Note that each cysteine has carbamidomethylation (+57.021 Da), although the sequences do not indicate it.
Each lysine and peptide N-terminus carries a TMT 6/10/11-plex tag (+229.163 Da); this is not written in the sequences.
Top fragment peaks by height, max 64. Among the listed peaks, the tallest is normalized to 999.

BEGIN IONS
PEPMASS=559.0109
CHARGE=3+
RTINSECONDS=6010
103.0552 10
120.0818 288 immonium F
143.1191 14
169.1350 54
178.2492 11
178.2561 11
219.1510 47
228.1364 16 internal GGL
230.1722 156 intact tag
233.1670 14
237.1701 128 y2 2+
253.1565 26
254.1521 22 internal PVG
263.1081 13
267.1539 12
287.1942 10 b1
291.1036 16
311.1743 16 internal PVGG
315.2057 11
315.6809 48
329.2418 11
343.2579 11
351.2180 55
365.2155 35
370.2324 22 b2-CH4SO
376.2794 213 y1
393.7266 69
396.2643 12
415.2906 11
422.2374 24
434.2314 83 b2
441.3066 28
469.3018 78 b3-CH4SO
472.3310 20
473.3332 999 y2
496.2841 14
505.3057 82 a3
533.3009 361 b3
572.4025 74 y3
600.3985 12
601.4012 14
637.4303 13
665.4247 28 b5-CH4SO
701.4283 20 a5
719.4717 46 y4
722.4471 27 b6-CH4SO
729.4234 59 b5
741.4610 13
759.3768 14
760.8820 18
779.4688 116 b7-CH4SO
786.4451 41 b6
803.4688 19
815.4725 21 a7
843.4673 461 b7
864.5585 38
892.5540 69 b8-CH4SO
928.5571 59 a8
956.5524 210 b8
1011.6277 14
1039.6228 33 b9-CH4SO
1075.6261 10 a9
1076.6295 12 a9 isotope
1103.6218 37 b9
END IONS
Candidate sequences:
- GM[Oxidation]VPVGGLFVPK (confidence 0.99)
Mods: oxidation on M2 | Formula: C73[13C]8H133N15[15N]2O18S | Precursor mass error: +9.8 ppm | Share of listed intensity explained: 84% | Bond coverage: 10 of 11 | Source protein: Threonine synthase (Dhaf_3053, B8G015) | Taxon: Desulfitobacterium hafniense | Specificity: one end was not made by the enzyme | Stretches of unproven order: P4-V5

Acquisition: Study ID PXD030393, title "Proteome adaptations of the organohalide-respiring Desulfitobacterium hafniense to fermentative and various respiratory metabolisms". The sample comes from Desulfitobacterium hafniense DCB-2. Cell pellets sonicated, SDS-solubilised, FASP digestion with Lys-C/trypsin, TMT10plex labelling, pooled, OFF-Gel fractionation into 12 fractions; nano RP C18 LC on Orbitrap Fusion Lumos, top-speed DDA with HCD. Sample details: strain: DCB-2; material: cells; extract: OFF-Gel peptide fraction; fraction: 12. Digested with trypsin. Acquisition details: instrument Orbitrap Fusion Lumos, fragmentation HCD.